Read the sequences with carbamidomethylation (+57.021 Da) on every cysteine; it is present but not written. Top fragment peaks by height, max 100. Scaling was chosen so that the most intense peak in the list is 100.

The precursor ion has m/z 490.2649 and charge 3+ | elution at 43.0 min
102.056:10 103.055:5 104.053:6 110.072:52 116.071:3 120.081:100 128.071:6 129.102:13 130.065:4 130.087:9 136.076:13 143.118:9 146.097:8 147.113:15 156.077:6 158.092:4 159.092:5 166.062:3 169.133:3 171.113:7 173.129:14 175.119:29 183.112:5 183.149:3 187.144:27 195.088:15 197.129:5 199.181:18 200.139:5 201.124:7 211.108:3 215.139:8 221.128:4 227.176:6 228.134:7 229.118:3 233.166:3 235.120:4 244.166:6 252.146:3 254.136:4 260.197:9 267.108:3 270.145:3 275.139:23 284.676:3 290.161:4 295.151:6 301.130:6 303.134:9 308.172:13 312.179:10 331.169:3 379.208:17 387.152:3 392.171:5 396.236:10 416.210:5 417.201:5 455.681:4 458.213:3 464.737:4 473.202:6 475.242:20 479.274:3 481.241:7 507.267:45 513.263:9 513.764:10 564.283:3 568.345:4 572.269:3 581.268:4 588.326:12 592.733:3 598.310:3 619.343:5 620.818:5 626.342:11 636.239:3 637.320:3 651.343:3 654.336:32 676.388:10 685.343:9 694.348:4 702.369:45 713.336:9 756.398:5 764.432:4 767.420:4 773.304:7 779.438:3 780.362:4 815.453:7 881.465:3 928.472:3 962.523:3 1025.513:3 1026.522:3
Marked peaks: Imm-H = 110.07; Imm-F = 120.08; Imm-Y = 136.08; int(GI-CO) = 143.12; y1-NH3 = 158.09; int(GI) = 171.11; y1 = 175.12; b2 = 195.09; int(IN-CO) = 200.14; int(IN) = 228.13; b5^2 = 254.14; b3-H2O = 290.16; y2-NH3 = 295.15; int(YH) = 301.13; b3 = 308.17; y2 = 312.18; b4 = 379.21; y3-NH3 = 458.21; y3 = 475.24; a5 = 479.27; b5 = 507.27; y4 = 588.33; a6 = 626.34; b6 = 654.34; y5-NH3 = 685.34; y5 = 702.37; b7 = 767.42; y6 = 815.45; b8 = 881.47; y7 = 962.52
Candidate: HGIAQFINLYHR
Est. probability: 99%
Modified residues: none
Formula: C68H101N21O16
Precursor error: -0.4 ppm
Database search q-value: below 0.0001

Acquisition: Digestion: trypsin. Fragmentation | HCD.